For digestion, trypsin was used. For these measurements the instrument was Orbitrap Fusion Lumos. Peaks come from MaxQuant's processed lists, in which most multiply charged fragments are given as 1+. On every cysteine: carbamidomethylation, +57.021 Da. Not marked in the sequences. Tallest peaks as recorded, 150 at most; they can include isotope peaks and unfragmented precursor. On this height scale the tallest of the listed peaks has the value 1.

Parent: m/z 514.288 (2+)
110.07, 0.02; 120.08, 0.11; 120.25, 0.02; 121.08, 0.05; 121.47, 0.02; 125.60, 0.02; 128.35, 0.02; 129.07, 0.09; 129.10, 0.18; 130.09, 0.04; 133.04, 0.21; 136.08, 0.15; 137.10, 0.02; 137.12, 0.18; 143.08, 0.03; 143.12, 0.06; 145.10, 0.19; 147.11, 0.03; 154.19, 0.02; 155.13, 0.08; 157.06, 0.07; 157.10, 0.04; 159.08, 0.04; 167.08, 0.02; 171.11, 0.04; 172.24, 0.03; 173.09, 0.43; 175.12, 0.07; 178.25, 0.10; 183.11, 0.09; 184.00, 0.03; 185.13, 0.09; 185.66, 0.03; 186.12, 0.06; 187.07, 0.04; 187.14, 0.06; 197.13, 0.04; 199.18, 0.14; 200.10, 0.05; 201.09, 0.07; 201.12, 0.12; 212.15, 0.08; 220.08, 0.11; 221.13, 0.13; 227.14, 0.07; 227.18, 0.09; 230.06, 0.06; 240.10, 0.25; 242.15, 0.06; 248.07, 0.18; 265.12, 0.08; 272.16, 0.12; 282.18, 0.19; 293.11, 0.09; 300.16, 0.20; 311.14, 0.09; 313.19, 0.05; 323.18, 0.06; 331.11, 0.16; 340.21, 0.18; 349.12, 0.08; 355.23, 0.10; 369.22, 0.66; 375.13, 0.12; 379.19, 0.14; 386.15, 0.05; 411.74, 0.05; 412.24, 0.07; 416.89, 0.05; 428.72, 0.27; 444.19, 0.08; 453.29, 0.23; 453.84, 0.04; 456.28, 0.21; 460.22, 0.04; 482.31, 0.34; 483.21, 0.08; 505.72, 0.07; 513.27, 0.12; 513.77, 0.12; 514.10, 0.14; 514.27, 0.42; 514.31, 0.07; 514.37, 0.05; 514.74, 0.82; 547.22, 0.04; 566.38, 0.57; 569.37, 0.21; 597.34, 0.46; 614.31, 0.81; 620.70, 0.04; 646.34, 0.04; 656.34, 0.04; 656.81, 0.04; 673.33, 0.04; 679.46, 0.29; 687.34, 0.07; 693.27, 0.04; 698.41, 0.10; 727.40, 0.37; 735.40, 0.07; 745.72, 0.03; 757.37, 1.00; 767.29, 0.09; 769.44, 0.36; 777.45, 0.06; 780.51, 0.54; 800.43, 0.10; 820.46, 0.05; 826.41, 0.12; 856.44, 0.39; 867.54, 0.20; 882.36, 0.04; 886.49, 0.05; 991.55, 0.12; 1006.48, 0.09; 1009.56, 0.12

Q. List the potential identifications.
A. CSTILLQGK[+8.0142]
Confidence: very high
Also possible: none

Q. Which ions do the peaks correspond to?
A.
m/z 133.04: a1
m/z 137.12: y1-H2O
m/z 155.13: y1
m/z 212.15: y2
m/z 220.08: a2
m/z 230.06: b2-H2O
m/z 248.07: b2
m/z 323.18: y3-NH3
m/z 331.11: b3-H2O
m/z 340.21: y3
m/z 349.12: b3
m/z 355.23: int. LLQ
m/z 444.19: b4-H2O
m/z 453.29: y4
m/z 566.38: y5
m/z 679.46: y6
m/z 780.51: y7
m/z 867.54: y8

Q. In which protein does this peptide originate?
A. Sodium/potassium-transporting ATPase subunit alpha-3 (ATP1A3, P13637), residues 508 to 516.

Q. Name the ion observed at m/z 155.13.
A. At m/z 155.13: y1, corresponding to the last residue (K), charge 1+.

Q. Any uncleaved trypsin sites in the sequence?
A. None present.